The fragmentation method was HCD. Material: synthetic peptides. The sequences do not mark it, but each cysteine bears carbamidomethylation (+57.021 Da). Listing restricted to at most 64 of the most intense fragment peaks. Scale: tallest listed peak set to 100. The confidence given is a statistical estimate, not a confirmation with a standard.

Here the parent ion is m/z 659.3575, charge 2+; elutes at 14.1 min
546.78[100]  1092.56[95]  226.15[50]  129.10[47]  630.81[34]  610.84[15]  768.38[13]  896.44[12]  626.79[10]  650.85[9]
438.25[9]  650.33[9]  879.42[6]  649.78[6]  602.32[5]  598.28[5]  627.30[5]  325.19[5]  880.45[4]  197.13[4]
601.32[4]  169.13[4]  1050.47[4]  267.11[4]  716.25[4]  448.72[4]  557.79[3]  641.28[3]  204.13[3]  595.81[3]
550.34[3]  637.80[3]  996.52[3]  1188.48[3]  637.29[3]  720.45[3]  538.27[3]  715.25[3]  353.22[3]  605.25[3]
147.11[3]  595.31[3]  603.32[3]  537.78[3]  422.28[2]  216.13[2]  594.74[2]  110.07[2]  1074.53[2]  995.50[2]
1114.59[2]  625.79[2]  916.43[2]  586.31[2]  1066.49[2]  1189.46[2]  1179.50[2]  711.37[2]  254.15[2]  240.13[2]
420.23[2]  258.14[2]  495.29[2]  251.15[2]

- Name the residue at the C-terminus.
  Lysine [K].

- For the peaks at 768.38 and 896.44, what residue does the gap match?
  Subtraction gives 128.06, which matches the residue mass of glutamine (Q) (128.06).

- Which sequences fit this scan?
  1. PKPVQGLCPHGK 99%

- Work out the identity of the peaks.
  110.07 Imm-H, 129.10 y1-H2O, 147.11 y1, 169.13 int PV-CO, 197.13 int PV, 204.13 y2, 226.15 b2, 325.19 int PVQ, 422.28 b4, 438.25 y4, 448.72 y8²⁺, 538.27 y10-NH3²⁺, 546.78 y10²⁺, 550.34 b5, 557.79 b10²⁺, 586.31 b11²⁺, 598.28 y5, 602.32 y11-NH3²⁺, 610.84 y11²⁺, 650.85 precursor-NH3²⁺, 768.38 y7, 879.42 y8-NH3, 896.44 y8, 995.50 y9, 1092.56 y10, 1114.59 b10

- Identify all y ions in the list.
  y1, y2, y4, y5, y7, y8, y9, y10 and y11.